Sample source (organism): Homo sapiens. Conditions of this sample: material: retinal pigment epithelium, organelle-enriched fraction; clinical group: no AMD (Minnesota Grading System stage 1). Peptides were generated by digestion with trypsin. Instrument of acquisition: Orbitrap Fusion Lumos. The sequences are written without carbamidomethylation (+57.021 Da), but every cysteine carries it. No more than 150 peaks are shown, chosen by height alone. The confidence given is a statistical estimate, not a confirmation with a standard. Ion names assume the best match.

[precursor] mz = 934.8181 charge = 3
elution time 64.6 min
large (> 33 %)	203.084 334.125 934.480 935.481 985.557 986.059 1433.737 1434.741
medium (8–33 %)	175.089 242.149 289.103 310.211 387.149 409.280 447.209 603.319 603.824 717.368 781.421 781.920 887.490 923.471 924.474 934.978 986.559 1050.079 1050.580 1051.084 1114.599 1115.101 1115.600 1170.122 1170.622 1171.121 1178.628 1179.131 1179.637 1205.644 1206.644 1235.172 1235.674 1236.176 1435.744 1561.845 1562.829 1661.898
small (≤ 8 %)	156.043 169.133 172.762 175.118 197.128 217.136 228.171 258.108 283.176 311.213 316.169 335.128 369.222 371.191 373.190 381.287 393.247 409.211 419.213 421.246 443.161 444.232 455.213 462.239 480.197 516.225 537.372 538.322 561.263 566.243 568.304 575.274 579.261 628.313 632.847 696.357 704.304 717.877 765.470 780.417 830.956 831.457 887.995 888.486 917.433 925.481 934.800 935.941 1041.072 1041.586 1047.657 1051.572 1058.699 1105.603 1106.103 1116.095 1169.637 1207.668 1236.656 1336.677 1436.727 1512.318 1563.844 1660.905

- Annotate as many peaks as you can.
  169.133 -> PV-28 internal, 175.089 -> a2, 175.118 -> y1, 197.128 -> PV internal, 203.084 -> b2, 228.171 -> VK internal, 242.149 -> LQ internal, 258.108 -> QE internal, 283.176 -> PGK internal, 310.211 -> PVI internal, 311.213 -> PVI internal 13C, 316.169 -> AML internal, 334.125 -> b3, 335.128 -> b3 13C, 369.222 -> y3, 371.191 -> LQE internal, 373.190 -> MLQ internal, 387.149 -> QEE internal, 409.280 -> PVIV internal, 419.213 -> a4, 444.232 -> AMLQ internal, 447.209 -> b4, 455.213 -> EEPV internal, 462.239 -> y8^2, 575.274 -> b5, 603.319 -> y11^2, 603.824 -> y11^2 13C, 704.304 -> b6, 717.368 -> y13^2, 781.421 -> y14^2, 781.920 -> y14^2 13C, 830.956 -> y15^2, 831.457 -> y15^2 13C, 887.490 -> y16^2, 887.995 -> y16^2 13C, 923.471 -> y8, 924.474 -> y8 13C, 925.481 -> y8 13C2, 985.557 -> y18^2, 986.059 -> y18^2 13C, 986.559 -> y18^2 13C2, 1041.072 -> y19-18^2, 1050.079 -> y19^2, 1050.580 -> y19^2 13C, 1051.084 -> y19^2 13C2, 1105.603 -> y20-18^2, 1106.103 -> y20-18^2 13C, 1114.599 -> y20^2, 1115.101 -> y20^2 13C, 1115.600 -> y20^2 13C2, 1116.095 -> y20^2 13C3, 1169.637 -> y21-18^2, 1170.122 -> y21-17^2, 1170.622 -> y21-17^2 13C, 1171.121 -> y21-17^2 13C2, 1178.628 -> y21^2, 1179.131 -> y21^2 13C, 1179.637 -> y21^2 13C2, 1205.644 -> y11, 1206.644 -> y11 13C, 1235.172 -> y22^2, 1235.674 -> y22^2 13C, 1236.176 -> y22^2 13C2, 1336.677 -> y12, 1433.737 -> y13, 1434.741 -> y13 13C, 1435.744 -> y13 13C2, 1561.845 -> y14, 1660.905 -> y15, 1661.898 -> y15 13C

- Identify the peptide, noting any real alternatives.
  {"MAMLQEEPVIVKPMPGKPNTQNPPR": "99%"}

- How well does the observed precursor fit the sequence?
  Taking 934.8203 as the calculated m/z, the error equals -2.3 ppm.

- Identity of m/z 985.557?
  The annotation at m/z 985.557 is y18^2, which stands for the last 18 residues (PVIVKPMPGKPNTQNPPR), charge 2+.

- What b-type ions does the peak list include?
  b2, b3, b4, b5 and b6.